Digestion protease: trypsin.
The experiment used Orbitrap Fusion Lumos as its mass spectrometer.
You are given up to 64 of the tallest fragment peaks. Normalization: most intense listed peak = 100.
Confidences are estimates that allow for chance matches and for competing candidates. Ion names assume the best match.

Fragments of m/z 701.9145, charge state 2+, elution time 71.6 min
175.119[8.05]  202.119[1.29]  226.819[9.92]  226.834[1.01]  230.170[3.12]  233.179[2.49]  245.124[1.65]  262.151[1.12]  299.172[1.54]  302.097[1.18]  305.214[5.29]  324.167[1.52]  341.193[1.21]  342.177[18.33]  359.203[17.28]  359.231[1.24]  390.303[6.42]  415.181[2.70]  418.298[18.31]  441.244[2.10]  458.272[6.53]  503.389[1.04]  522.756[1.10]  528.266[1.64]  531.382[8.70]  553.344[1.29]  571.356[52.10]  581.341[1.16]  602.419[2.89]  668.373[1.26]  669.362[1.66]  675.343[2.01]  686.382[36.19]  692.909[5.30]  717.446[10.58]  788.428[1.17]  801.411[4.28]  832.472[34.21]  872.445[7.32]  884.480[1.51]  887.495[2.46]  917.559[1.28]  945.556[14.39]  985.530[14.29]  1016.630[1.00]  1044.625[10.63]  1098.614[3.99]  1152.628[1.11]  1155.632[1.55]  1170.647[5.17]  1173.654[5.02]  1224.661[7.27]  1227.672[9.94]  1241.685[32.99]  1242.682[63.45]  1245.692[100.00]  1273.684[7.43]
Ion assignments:
* 571.356 = y5
* 686.382 = y6
* 832.472 = b5
* 342.177 = y3-NH3
* 418.298 = b1
* 359.203 = y3
* 945.556 = b6
* 985.530 = y9
* 1044.625 = b7
* 717.446 = b4
* 531.382 = b2
* 175.119 = y1
* 872.445 = y8
* 458.272 = y4
* 390.303 = a1
* 692.909 = precursor-H2O++
* 305.214 = whole tag
* 801.411 = y7
* 602.419 = b3
* 415.181 = int(LADD)
* 441.244 = y4-NH3
* 669.362 = y6-NH3
* 245.124 = y2-NH3
* 553.344 = y5-H2O
* 917.559 = a6
* 668.373 = y6-H2O
* 341.193 = y3-H2O
* 302.097 = int(ADD)
* 262.151 = y2
* 503.389 = a2
* 1016.630 = a7
Best hit: (tmtpro)-LLADDIVPSR
Assignment confidence: 99%
Mods: a TMTpro tag on the N-terminus
Molecular formula: C56[13C]7H108N14[15N]2O19
Error: -0.6 ppm
Intensity explained: 52%
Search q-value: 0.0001
Observed mass: 1401.814 Da
Order not fixed by the main ion series: none